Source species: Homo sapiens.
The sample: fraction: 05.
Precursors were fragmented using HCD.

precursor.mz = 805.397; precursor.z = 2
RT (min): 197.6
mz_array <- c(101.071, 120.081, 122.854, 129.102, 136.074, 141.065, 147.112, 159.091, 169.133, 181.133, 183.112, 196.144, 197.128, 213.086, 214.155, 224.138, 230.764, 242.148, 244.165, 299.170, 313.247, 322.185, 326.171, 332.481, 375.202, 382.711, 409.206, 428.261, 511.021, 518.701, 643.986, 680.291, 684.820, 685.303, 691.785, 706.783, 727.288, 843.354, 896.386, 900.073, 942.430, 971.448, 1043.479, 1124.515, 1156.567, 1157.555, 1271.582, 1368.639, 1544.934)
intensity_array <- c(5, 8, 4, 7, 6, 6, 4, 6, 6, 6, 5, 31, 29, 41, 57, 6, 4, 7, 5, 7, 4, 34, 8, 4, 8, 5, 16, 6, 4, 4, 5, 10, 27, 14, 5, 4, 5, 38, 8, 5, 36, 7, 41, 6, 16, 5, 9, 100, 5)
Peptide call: QLPDLTVYNEDFR (99%)
Mods: none
Formula: C72H108N18O24
Share of listed intensity explained: 65%
Protein: OTU domain-containing protein 7B (OTUD7B, Q6GQQ9)
Residues: 136-148
Observed mass: 1608.779 Da
Peak annotations:
- a1+, 101.071
- immonium F, 120.081
- immonium Y, 136.074
- internal-PD, 213.086
- a2+, 214.155
- b2-H2O+, 224.138
- b2+, 242.148
- y2+, 322.185
- internal-LPD, 326.171
- y5+, 680.291
- y11++, 684.820
- y6+, 843.354
- y7+, 942.430
- y8+, 1043.479
- y9+, 1156.567
- y10+, 1271.582
- y11+, 1368.639